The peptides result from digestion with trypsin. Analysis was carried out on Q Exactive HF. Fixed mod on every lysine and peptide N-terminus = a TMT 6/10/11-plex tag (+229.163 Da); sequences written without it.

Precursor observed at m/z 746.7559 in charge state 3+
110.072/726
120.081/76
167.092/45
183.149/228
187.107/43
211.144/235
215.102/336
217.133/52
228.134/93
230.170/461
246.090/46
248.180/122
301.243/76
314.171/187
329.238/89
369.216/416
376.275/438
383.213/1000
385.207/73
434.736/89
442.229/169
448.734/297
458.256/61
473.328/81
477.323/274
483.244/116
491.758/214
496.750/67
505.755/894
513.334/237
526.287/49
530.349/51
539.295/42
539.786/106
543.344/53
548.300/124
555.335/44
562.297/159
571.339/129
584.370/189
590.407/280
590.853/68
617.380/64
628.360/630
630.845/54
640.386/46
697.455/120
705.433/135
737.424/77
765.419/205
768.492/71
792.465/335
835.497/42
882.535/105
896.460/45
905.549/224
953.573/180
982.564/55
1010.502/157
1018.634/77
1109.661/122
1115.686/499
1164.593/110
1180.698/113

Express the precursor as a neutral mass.
First m/z − 1.00728, then × 3: 2237.246 Da.

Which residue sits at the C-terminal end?
Lysine [K].

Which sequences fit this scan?
* NGGLGHMNIPLLSDLTK [0.99]

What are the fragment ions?
376.275 = y1+, 477.323 = y2+, 590.407 = y3+, 705.433 = y4+, 792.465 = y5+, 905.549 = y6+, 1018.634 = y7+, 1115.686 = y8+, 737.424 = y11++, 458.256 = b3+, 571.339 = b4+, 628.360 = b5+, 765.419 = b6+, 383.213 = b6++, 896.460 = b7+, 448.734 = b7++, 1010.502 = b8+, 505.755 = b8++, 562.297 = b9++, 496.750 = b8-H2O++, 543.344 = a4+, 183.149 = IP-CO internal, 211.144 = IP internal, 228.134 = NI internal, 246.090 = MN internal, 526.287 = PLLSD internal, 110.072 = immonium H, 230.170 = cleaved tag

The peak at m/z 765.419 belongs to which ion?
m/z 765.419 is b6+: the first 6 residues (NGGLGH), charge 1+.

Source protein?
Thioredoxin-dependent peroxide reductase, mitochondrial (PRDX3, F6Z7J2), residues 246 to 262.